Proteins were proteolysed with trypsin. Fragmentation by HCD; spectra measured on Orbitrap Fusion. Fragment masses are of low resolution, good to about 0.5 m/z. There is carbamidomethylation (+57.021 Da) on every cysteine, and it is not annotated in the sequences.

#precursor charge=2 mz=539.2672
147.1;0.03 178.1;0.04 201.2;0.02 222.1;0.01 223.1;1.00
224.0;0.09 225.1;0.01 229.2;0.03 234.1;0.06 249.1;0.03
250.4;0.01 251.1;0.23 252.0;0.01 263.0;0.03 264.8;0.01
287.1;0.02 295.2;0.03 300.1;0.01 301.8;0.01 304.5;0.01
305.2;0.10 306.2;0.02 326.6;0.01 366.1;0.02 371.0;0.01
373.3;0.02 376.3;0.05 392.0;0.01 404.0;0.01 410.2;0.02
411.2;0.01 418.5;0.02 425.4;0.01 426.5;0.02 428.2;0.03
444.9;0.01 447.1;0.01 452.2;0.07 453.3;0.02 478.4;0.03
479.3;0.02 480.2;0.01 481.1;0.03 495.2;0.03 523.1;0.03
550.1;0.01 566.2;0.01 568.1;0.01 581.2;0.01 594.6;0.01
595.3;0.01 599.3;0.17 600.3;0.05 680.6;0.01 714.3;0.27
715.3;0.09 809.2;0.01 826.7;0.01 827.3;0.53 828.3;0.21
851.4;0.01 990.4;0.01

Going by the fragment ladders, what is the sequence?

With m/z 539.2672 and charge 2+, the precursor has a neutral mass of 1076.520 Da.

y series, reading in from the C-terminus, initial value water plus a proton (19.018):
y1 147.1: +128.1 = K/Q
y2 234.1: +87.0 = S
y3 305.2: +71.1 = A
y4 452.2: +147.0 = F
y5 599.3: +147.1 = F
y6 714.3: +115.0 = D
y7 827.3: +113.0 = L/I
Last y -> MH+ (whole peptide): 250.2 = possibly H + L/I, or S + Y

These singly charged ions give only part of the sequence: {250.2}LDFFAS(K/Q). L = Leu or Ile.

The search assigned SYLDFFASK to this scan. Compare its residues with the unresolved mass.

- SY: calculated 250.095, observed 250.2
Its calculated mass is 1076.518 Da, and the precursor gives 1076.520.

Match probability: 99%
Peak assignments: 223.1 = a2; 827.3 = y7; 714.3 = y6; 251.1 = b2; 828.3 = y7 M+1; 599.3 = y5; 305.2 = y3; 715.3 = y6 M+1; 452.2 = y4; 234.1 = y2; 600.3 = y5 M+1; 147.1 = y1; 453.3 = y4 M+1